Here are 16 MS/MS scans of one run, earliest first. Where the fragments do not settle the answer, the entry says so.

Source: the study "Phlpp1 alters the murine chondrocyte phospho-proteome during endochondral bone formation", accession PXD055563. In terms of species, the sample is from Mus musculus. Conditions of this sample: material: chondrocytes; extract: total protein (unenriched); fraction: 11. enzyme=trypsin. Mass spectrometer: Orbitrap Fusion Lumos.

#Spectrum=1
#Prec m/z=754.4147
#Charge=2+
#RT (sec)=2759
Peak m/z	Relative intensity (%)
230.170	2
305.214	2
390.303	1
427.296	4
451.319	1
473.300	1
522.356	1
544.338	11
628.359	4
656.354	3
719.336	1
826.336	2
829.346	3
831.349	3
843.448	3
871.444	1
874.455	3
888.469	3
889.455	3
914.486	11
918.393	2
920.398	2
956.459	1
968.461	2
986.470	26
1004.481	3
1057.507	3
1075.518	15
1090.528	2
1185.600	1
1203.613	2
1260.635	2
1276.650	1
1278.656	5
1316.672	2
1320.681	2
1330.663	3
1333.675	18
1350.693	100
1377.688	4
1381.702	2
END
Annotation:
451.319: y1+ +K[TMTpro]
522.356: y2+ +A
874.455: y5+ +QSD[Cation:Na]
1090.528: y7+ +SE
986.470: b6+
1057.507: b7+ +A
968.461: b6-H2O+
390.303: a1+
305.214: intact tag
Matches:
  [TMTpro]-ISEQSDAK[TMTpro] plus a sodium ion in place of a proton (+21.982 Da), site not determined - 0.90

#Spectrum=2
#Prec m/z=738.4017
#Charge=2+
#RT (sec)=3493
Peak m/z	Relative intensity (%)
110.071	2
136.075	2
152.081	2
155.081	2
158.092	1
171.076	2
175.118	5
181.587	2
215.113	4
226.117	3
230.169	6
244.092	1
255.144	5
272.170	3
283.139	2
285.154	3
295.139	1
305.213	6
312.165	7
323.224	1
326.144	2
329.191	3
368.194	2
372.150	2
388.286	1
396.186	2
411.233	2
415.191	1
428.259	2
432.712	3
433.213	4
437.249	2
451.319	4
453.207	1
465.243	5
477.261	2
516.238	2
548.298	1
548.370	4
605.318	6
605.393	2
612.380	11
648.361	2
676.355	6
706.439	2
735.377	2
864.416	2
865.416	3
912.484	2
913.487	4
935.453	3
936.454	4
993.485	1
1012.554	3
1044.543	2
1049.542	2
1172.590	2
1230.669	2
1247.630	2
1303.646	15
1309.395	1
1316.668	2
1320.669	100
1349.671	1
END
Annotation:
175.118: y1+ +R
272.170: y2+ +P
329.191: y3+ +G
428.259: y4+ +V
612.380: y6+ +AL
912.484: y9+ +GNE
465.243: b1+ +[TMTpro]-C[Carbamidomethyl]
735.377: b4+ +VGN
864.416: b5+ +E
935.453: b6+ +A
158.092: y1-NH3+
255.144: y2-NH3+
312.165: y3-NH3+
411.233: y4-NH3+
437.249: a1+
305.213: intact tag
Matches:
  [TMTpro]-C[Carbamidomethyl]VGNEALVGPR - 0.99

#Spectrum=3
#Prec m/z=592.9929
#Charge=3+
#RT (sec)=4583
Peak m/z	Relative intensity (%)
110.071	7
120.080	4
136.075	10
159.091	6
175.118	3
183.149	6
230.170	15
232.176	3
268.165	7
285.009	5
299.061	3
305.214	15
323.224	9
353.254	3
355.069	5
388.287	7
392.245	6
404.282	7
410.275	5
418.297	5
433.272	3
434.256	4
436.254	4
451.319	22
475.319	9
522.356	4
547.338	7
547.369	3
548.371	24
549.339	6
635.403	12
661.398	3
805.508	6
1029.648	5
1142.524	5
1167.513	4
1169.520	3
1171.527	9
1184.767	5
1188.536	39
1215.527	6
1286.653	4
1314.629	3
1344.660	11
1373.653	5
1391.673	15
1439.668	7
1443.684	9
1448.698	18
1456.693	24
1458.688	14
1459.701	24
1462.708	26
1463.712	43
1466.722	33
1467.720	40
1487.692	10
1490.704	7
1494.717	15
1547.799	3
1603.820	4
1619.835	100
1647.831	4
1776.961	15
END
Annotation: -
Matches: no peptide assigned

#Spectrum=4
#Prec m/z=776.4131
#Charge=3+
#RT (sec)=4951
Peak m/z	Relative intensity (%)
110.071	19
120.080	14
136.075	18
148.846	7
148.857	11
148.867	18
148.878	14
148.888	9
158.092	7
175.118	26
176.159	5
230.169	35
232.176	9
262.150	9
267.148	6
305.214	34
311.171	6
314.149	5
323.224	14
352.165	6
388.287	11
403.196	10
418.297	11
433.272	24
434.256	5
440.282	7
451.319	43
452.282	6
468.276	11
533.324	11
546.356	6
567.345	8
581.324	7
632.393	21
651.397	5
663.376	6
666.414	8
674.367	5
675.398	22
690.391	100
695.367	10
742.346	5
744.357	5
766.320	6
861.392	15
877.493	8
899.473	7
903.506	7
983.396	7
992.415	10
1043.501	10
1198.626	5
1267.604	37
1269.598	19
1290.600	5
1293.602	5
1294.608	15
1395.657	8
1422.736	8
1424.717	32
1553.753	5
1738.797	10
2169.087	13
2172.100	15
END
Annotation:
451.319: y1+ +K[TMTpro]
651.397: y3+ +AE
899.473: y5+ +PE[Cation:Na]
1198.626: y8+ +GLE
1424.717: y10+ +PE
1553.753: y11+ +E
433.272: b1+ +[TMTpro]-Q
546.356: b2+ +L
675.398: b3+ +E
903.506: b5+ +VE
305.214: intact tag
Matches:
  [TMTpro]-QLEVEPEGLEPEAEK[TMTpro] with a sodium ion in place of a proton (+21.982 Da); the site is not settled - 0.90

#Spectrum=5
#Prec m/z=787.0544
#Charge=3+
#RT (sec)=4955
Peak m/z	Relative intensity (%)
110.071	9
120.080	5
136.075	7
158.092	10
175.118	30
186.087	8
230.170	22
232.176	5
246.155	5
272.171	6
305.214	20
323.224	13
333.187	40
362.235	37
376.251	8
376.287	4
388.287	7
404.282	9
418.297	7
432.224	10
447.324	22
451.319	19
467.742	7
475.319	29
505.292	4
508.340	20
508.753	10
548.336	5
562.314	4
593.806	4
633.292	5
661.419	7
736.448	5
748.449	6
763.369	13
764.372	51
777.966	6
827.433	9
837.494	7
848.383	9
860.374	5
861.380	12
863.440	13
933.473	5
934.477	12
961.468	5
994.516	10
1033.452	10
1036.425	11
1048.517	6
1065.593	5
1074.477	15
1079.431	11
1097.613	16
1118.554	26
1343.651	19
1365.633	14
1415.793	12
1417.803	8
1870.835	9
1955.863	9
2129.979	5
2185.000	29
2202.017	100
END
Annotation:
175.118: y1+ +R
246.155: y2+ +A
333.187: y3+ +S
633.292: y6+ +GQD
848.383: y8+ +NT
1074.477: y10+ +PE
1343.651: y13+ +VAV
1955.863: y19+
404.282: b1+ +[TMTpro]-V
548.336: b3+ +SG
661.419: b4+ +I
748.449: b5+ +S
158.092: y1-NH3+
376.287: a1+
305.214: intact tag
Matches:
  [TMTpro]-VSGISMDVAVPENTGQDSAR, carrying a sodium ion in place of a proton (+21.982 Da) at an undetermined site - 0.90

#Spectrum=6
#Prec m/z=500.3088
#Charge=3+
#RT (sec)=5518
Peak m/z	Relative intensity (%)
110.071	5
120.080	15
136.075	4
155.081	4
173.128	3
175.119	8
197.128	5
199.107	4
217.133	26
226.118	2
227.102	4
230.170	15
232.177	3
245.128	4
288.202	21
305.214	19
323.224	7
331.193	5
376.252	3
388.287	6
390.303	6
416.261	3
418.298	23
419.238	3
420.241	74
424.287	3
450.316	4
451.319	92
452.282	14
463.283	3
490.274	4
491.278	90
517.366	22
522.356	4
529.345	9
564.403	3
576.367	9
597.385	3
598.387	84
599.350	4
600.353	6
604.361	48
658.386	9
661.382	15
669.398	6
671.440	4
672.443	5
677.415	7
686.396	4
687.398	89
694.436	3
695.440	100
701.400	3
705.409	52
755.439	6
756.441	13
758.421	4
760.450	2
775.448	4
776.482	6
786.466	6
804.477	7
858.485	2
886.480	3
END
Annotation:
451.319: y1+ +K[TMTpro]
598.387: y2+ +F
695.440: y3+ +P
420.241: b1+ +[TMTpro]-N[Deamidated]
491.278: b2+ +A
604.361: b3+ +I
705.409: b4+ +T
804.477: b5+ +V
687.398: b4-H2O+
786.466: b5-H2O+
463.283: a2+
576.367: a3+
677.415: a4+
776.482: a5+
197.128: internal-VP
217.133: internal-PF-CO
245.128: internal-PF
120.080: immonium F
305.214: intact tag
Matches:
  [TMTpro]-N[Deamidated]AITVPFK[TMTpro] - 0.99

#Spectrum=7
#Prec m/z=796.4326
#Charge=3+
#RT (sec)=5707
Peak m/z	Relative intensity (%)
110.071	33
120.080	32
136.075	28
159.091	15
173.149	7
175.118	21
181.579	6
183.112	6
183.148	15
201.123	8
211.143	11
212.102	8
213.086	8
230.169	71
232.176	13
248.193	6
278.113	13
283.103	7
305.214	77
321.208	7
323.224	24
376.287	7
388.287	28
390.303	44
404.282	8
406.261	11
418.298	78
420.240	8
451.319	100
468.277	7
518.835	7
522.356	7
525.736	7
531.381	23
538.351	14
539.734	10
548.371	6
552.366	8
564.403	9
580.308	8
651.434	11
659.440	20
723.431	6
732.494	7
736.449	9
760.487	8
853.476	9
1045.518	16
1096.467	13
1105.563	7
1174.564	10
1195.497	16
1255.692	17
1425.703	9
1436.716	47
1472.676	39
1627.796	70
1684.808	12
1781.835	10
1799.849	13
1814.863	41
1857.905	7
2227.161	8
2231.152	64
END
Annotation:
451.319: y1+ +K[TMTpro]
1045.518: y6+
1174.564: y7+ +E
1627.796: y11+
418.298: b1+ +[TMTpro]-I
531.381: b2+ +I
659.440: b3+ +Q
760.487: b4+ +T
390.303: a1+
732.494: a4+
159.091: immonium W
305.214: intact tag
Matches:
  [TMTpro]-IIQTPGLWESENQNK[TMTpro] with a sodium ion in place of a proton (+21.982 Da) (unlocalised) - 0.90

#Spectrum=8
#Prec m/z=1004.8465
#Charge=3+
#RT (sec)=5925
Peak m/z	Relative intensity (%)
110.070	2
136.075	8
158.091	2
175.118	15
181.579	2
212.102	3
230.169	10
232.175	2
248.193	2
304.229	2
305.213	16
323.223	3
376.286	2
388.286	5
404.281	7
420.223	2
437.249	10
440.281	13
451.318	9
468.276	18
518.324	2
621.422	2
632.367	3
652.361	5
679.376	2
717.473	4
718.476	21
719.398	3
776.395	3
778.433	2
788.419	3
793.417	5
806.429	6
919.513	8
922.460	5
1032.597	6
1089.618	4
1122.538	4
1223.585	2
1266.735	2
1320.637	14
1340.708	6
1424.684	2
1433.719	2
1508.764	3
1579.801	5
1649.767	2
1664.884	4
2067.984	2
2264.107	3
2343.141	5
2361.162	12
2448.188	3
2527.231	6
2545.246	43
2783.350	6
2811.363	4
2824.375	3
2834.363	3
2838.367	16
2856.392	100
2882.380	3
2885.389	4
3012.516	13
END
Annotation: -
Matches: not identified

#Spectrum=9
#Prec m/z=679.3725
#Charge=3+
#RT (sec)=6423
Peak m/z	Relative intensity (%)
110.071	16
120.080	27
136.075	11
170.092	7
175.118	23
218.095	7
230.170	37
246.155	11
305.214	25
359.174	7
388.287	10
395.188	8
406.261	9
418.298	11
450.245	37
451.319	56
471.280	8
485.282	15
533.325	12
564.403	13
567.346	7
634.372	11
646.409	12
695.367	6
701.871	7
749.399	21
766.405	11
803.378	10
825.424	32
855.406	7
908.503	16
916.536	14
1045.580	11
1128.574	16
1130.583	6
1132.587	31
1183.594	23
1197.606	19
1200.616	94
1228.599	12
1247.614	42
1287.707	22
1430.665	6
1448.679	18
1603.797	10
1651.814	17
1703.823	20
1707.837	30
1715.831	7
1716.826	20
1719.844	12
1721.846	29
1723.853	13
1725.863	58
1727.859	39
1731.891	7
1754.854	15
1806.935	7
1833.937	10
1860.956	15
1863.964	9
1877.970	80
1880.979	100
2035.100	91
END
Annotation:
451.319: y1+ +K[TMTpro]
1045.580: y7+
1287.707: y9+ +LE
701.871: y10++ +D
406.261: b1+ +[TMTpro]-T
634.372: b3+ +ID
749.399: b4+ +D
305.214: intact tag
Matches:
  [TMTpro]-TIDDLEETLASAK[TMTpro] with a sodium ion in place of a proton (+21.982 Da); the site is not settled - 0.30

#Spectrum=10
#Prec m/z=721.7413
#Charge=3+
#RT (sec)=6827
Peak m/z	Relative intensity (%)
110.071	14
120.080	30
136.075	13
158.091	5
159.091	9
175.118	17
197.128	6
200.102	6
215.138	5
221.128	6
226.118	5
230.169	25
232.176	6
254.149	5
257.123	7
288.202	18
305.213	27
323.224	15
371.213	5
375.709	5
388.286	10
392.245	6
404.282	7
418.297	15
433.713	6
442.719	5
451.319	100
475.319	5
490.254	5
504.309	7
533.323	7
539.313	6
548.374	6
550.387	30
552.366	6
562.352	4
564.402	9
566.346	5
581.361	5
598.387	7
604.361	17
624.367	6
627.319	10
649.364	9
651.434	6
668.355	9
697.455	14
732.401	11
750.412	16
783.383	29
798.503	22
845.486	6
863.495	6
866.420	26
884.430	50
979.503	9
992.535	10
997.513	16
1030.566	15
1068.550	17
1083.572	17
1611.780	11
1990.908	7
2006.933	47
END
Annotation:
451.319: y1+ +K[TMTpro]
564.402: y2+ +L
651.434: y3+ +S
649.364: b4+
750.412: b5+ +T
863.495: b6+ +L
992.535: b7+ +E
732.401: b5-H2O+
845.486: b6-H2O+
120.080: immonium F
305.213: intact tag
Matches:
  [TMTpro]-GMGVTLEAFTEASLK[TMTpro] isolated at M+1 - 0.99

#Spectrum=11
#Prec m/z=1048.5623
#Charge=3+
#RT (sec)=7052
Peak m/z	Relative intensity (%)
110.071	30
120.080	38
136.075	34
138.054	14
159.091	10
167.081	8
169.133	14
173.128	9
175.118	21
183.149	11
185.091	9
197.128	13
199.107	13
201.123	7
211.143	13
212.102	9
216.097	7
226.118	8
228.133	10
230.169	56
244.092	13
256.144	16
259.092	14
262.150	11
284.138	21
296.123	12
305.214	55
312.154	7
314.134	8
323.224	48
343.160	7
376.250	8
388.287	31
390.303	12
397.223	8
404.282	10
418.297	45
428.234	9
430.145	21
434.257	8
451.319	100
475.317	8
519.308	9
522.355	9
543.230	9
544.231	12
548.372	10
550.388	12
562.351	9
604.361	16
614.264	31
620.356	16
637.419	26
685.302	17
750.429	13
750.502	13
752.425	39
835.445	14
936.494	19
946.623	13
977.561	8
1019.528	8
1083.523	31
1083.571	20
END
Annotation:
451.319: y1+ +K[TMTpro]
550.388: y2+ +V
637.419: y3+ +S
750.502: y4+ +I
946.623: y6+ +PV
418.297: b1+ +[TMTpro]-L
620.356: b3+ +SD
835.445: b5+ +SQ
936.494: b6+ +T
1083.523: b7+ +M[Oxidation]
1019.528: b7-CH4SO+
390.303: a1+
397.223: internal-PWL
159.091: immonium W
305.214: intact tag
Matches:
  [TMTpro]-LSDSQTM[Oxidation]PTPWLAEMTSPVISVK[TMTpro] isolated at M+1 - 0.85

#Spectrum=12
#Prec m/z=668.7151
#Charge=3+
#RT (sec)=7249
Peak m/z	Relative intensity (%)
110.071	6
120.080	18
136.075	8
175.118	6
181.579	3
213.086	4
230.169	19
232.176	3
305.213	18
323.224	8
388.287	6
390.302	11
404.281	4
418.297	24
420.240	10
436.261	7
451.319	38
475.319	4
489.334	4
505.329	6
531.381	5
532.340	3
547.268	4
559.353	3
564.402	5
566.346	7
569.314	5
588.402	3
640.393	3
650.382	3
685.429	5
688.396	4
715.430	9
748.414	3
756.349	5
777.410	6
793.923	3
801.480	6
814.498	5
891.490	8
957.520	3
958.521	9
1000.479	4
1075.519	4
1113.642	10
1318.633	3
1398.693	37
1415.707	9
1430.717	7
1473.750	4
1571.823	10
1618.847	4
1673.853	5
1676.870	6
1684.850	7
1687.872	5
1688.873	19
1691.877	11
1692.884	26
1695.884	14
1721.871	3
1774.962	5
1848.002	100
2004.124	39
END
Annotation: -
Matches: not identified

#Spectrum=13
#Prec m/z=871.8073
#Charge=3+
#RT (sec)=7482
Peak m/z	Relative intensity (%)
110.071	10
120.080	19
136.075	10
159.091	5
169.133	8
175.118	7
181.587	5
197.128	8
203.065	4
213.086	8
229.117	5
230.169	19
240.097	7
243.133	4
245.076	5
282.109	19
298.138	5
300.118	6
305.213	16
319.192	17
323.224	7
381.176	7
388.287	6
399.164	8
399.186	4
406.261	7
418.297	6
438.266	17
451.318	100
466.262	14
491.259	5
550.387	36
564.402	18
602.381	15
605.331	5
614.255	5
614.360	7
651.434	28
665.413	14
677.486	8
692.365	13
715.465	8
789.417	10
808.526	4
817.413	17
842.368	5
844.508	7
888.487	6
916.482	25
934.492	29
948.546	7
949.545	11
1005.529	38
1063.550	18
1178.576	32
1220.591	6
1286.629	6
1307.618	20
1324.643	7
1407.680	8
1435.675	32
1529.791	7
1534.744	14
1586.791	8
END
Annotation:
451.318: y1+ +K[TMTpro]
550.387: y2+ +V
665.413: y3+ +D
948.546: y5+ +PW
605.331: b2+ +[TMTpro]-WN
692.365: b3+ +S
934.492: b5+ +LE
1005.529: b6+ +A
466.262: y5-NH3++
916.482: b5-H2O+
1286.629: b9-H2O+
282.109: internal-PDS-H2O
298.138: internal-EAP
300.118: internal-PDS
399.164: internal-PWD
399.186: internal-PDSV
120.080: immonium F
159.091: immonium W
305.213: intact tag
949.545: y5+ isotope
Matches:
  [TMTpro]-WNSLEAPDSVLFPWDVK[TMTpro] isolated at M+2 - 0.99

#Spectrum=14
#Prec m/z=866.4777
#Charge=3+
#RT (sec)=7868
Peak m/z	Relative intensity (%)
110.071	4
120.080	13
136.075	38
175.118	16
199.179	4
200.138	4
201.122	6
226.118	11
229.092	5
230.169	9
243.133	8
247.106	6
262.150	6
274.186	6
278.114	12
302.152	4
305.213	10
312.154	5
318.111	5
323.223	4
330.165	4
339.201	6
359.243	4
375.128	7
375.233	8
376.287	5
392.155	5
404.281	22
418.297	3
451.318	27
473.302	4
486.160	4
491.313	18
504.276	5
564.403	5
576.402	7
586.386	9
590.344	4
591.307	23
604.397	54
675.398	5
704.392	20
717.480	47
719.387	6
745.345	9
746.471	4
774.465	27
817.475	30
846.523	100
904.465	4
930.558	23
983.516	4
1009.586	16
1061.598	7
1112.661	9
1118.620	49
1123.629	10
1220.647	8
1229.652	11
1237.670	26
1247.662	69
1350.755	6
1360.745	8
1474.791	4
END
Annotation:
175.118: y1+ +R
262.150: y2+ +S
375.233: y3+ +L
504.276: y4+ +E
591.307: y5+ +S
704.392: y6+ +L
817.475: y7+ +L
930.558: y8+ +I
1061.598: y9+ +M
1118.620: y10+ +G
1247.662: y11+ +E
1360.745: y12+ +I
1474.791: y13+ +N
404.281: b1+ +[TMTpro]-V
491.313: b2+ +S
604.397: b3+ +L
717.480: b4+ +L
846.523: b5+ +E
1009.586: b6+ +Y
1123.629: b7+ +N
1237.670: b8+ +N
1350.755: b9+ +I
1229.652: y11-H2O+
473.302: b2-H2O+
586.386: b3-H2O+
1220.647: b8-NH3+
376.287: a1+
576.402: a3+
201.122: internal-SL
229.092: internal-NN
243.133: internal-LE
278.114: internal-YN
302.152: internal-GMI
312.154: internal-LSE-H2O
318.111: internal-EGM
330.165: internal-LSE
392.155: internal-YNN
136.075: immonium Y
305.213: intact tag
Matches:
  [TMTpro]-VSLLEYNNIEGMILLSELSR - 0.99

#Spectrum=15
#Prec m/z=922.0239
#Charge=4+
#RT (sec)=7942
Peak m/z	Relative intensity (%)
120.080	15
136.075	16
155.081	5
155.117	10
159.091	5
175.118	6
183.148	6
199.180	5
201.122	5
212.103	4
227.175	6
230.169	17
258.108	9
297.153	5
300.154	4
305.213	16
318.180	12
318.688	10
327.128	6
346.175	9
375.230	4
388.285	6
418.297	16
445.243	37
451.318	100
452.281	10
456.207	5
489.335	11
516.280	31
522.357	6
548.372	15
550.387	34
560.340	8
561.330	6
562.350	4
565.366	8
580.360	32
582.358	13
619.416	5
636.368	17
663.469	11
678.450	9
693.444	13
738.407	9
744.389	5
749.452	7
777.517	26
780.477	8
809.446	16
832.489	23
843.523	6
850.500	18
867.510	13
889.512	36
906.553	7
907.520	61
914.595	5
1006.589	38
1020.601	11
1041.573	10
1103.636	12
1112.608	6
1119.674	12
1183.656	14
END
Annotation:
451.318: y1+ +K[TMTpro]
550.387: y2+ +V
663.469: y3+ +L
777.517: y4+ +N
906.553: y5+ +E
1020.601: y6+ +N
1183.656: y7+ +Y
418.297: b1+ +[TMTpro]-L
489.335: b2+ +A
636.368: b3+ +M[Oxidation]
749.452: b4+ +L
850.500: b5+ +T
907.520: b6+ +G
1006.589: b7+ +V
1119.674: b8+ +L
832.489: b5-H2O+
843.523: b6-CH4SO+
889.512: b6-H2O+
199.180: internal-LL-CO
201.122: internal-SI
227.175: internal-LL
300.154: internal-LAN[Deamidated]
136.075: immonium Y
305.213: intact tag
Matches:
  [TMTpro]-LAM[Oxidation]LTGVLLAN[Deamidated]GTLNASILNSLYNENLVK[TMTpro] - 0.70
  [TMTpro]-LAM[Oxidation]LTGVLLANGTLN[Deamidated]ASILNSLYNENLVK[TMTpro] - 0.10
  [TMTpro]-LAM[Oxidation]LTGVLLANGTLNASILN[Deamidated]SLYNENLVK[TMTpro] - 0.10

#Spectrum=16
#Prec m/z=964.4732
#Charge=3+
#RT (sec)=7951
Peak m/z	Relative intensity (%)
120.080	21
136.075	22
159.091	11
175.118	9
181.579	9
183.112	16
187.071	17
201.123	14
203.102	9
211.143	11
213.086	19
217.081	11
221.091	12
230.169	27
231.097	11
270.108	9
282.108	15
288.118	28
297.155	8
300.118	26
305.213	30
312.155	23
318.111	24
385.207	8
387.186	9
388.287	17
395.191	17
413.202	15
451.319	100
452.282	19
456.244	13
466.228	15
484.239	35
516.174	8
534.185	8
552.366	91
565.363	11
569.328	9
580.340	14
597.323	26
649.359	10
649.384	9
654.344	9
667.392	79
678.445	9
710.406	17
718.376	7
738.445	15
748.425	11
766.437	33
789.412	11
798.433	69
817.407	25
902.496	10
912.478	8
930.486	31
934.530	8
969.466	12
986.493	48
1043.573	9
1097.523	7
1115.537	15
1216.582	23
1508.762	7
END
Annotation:
451.319: y1+ +K[TMTpro]
552.366: y2+ +T
667.392: y3+ +D
798.433: y4+ +M
986.493: y6+ +GM
1115.537: y7+ +E
1216.582: y8+ +T
221.091: b2+ +YG
817.407: b8+
930.486: b9+ +I
1043.573: b10+ +L
649.384: y3-H2O+
969.466: y6-NH3+
1097.523: y7-H2O+
912.478: b9-H2O+
789.412: a8+
902.496: a9+
183.112: internal-SL-H2O
187.071: internal-GE
201.123: internal-SL
203.102: internal-TE-CO
211.143: internal-LP
213.086: internal-PD
217.081: internal-SE
231.097: internal-TE
270.108: internal-TEG-H2O
282.108: internal-PDS-H2O
288.118: internal-TEG
300.118: internal-PDS
318.111: internal-EMG
387.186: internal-DSLA
413.202: internal-LPDS
484.239: internal-PDSLA
597.323: internal-PDSLAI
136.075: immonium Y
305.213: intact tag
Matches:
  YGLPDSLAILSEMGEVTEGMMDTK[TMTpro] - 0.90